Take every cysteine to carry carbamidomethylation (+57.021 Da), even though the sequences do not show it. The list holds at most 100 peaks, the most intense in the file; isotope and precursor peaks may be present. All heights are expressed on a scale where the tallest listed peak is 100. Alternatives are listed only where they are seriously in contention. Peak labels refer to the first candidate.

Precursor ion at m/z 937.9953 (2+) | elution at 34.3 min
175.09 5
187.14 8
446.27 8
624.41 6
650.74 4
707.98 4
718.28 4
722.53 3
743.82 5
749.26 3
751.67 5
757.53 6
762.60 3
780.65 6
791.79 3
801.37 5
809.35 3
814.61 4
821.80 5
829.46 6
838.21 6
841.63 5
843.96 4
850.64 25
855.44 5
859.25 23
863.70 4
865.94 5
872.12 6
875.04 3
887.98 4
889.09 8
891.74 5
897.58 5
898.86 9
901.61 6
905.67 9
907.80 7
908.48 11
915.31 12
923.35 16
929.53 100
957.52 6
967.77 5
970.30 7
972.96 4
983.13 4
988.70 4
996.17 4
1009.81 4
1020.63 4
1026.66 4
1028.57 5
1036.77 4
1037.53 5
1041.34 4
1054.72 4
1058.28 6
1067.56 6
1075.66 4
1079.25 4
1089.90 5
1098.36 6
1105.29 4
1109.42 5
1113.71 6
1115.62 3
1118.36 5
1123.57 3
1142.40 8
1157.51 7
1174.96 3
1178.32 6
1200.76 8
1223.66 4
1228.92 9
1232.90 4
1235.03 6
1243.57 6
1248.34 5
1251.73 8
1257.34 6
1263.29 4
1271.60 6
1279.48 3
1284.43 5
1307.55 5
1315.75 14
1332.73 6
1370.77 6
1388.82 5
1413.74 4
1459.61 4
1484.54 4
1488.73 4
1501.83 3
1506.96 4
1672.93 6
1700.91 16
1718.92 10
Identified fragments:
y1 +R	175.09
y6	624.41
y7 +R	780.65
y8 +K	908.48
y12	1332.73
y16^2+	859.25
b12	1251.73
b13 +H	1388.82
b14 +L	1501.83
b17 +GAA	1700.91
y12-NH3	1315.75
y13-H2O	1413.74
b13-H2O	1370.77
Top hit: SAPSTVSSSYKRHLGAAR
Reliability: 90%
Formula: C79H131N27O26
Theoretical neutral mass: 1873.9759 Da
Precursor error: +0.1 ppm
Taxon: Pogona vitticeps
Observed mass: 1873.976 Da

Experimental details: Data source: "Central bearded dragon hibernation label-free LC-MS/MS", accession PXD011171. The sample derives from Pogona vitticeps. enzyme=trypsin. Run on Orbitrap Fusion Lumos. MS2 resolution: low (0.5 m/z tolerance).